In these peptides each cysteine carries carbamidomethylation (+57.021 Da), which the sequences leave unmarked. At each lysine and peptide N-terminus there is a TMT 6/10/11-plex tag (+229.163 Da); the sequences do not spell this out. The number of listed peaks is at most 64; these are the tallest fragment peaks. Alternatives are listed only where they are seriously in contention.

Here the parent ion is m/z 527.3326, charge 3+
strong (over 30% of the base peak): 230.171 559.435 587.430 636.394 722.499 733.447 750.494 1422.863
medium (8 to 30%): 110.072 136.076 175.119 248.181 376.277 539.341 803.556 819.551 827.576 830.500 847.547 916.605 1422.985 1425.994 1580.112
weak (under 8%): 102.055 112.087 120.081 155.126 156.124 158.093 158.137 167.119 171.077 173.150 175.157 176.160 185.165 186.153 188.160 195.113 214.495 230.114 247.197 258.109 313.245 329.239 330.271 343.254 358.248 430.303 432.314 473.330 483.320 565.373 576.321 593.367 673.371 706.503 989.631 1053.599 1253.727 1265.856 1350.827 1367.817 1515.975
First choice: KYPPPYK, probability 99%
Calculated mass: 1578.9742 Da
Precursor mass error: +1.1 ppm
Matched intensity: 64%
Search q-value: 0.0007
Protein match: Isoform 2 of Ubiquitin-associated protein 2-like (UBAP2L, Q14157-1)
Neutral mass: 1578.976 Da
Fragment matches:
| m/z | ion |
|---|---|
| 136.08 | Y immonium |
| 167.12 | int PP-CO |
| 195.11 | int PP |
| 230.17 | tag ion |
| 376.28 | y1+ |
| 539.34 | y2+ |
| 559.44 | a1+ |
| 587.43 | b1+ |
| 636.39 | y3+ |
| 722.50 | a2+ |
| 733.45 | y4+ |
| 750.49 | b2+ |
| 819.55 | a3+ |
| 830.50 | y5+ |
| 847.55 | b3+ |

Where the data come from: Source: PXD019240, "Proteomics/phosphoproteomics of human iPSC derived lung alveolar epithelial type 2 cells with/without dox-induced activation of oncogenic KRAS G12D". Sample organism: Homo sapiens. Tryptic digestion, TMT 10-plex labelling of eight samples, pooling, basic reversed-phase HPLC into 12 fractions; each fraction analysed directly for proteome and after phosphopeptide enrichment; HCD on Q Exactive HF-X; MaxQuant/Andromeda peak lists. Conditions of this sample: strain: iPSC line with NKX2-1 GFP and SFTPC tdTomato reporters; material: iPSC-derived alveolar epithelial type 2 cells; genotype: doxycycline-inducible KRAS G12D in AAVS1; extract: whole proteome; tmt mix: doxycycline vs vehicle. The digest was prepared with trypsin. Measurements were performed with Q Exactive HF-X as the instrument. Charge deconvolution was applied to those fragments whose charge was readable.